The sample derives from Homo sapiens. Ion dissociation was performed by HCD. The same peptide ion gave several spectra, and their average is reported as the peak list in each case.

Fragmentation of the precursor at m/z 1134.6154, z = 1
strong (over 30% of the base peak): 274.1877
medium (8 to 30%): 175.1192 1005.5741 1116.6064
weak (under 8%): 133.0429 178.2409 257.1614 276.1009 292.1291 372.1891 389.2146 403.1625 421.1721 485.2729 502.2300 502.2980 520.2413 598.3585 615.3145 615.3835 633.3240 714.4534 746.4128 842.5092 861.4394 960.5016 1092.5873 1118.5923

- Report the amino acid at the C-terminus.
  R, that is, arginine.

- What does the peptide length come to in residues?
  Residues: 9.

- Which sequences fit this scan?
  EYQVLLDVR
Confidence in the match: 0.99
Lower-ranked matches: none

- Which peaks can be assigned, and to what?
  175.1192: y1, 274.1877: y2, 292.1291: int. YQ, 389.2146: y3, 421.1721: b3, 485.2729: y4-NH3, 502.2300: b4-H2O, 502.2980: y4, 520.2413: b4, 598.3585: y5-NH3, 615.3145: b5-H2O, 615.3835: y5, 633.3240: b5, 714.4534: y6, 746.4128: b6, 842.5092: y7, 861.4394: b7, 960.5016: b8, 1005.5741: y8, 1116.6064: parent-H2O

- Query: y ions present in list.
  y1, y2, y3, y4, y5, y6, y7 and y8.